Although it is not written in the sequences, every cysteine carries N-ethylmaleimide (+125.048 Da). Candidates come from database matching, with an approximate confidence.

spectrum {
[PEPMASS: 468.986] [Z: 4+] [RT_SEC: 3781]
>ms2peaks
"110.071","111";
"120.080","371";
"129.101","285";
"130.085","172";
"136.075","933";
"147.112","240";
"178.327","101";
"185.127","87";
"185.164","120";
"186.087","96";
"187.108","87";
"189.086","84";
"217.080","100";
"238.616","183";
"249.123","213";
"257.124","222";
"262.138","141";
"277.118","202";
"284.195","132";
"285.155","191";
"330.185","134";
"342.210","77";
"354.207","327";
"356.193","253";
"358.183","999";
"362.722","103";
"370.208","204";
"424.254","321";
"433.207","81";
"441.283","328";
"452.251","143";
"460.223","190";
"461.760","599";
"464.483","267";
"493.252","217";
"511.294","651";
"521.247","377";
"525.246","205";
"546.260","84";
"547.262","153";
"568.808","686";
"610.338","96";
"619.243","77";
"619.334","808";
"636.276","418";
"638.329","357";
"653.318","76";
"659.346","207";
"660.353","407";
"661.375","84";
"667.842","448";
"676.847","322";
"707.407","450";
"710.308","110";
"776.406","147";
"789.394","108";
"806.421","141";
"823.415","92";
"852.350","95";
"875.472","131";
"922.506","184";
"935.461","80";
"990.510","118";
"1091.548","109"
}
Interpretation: RSNYDTDVFRPLFDK
Confidence: very high, 99%
PTMs: none; Chemical formula: C84H125N23O26; Monoisotopic mass: 1871.9166 Da; Residues whose order the peaks leave open: R1-N3, F9-R10, P11-F13
Fragment matches: 147.11 y1; 262.14 y2; 619.33 y5; 922.51 y7; 461.76 y7++; 511.29 y8++; 568.81 y9++; 676.85 y11++; 358.18 b3; 521.25 b4; 636.28 b5; 852.35 b7; 129.10 y1-H2O; 130.09 y1-NH3; 610.34 y10-H2O++; 667.84 y11-H2O++; 619.24 b5-NH3; 330.19 a3; 493.25 a4; 464.48 prec-H2O++++; 189.09 internal-DT-CO; 217.08 internal-DT; 120.08 Imm-F; 136.08 Imm-Y

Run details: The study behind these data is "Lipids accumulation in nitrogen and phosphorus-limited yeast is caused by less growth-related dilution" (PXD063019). The study's record names Yarrowia lipolytica and Rhodotorula toruloides. Sample conditions: strain: IFO0880; material: cells; method: label-free data-dependent acquisition, Orbitrap Fusion Lumos. Enzyme: trypsin. Fragmentation was done with HCD.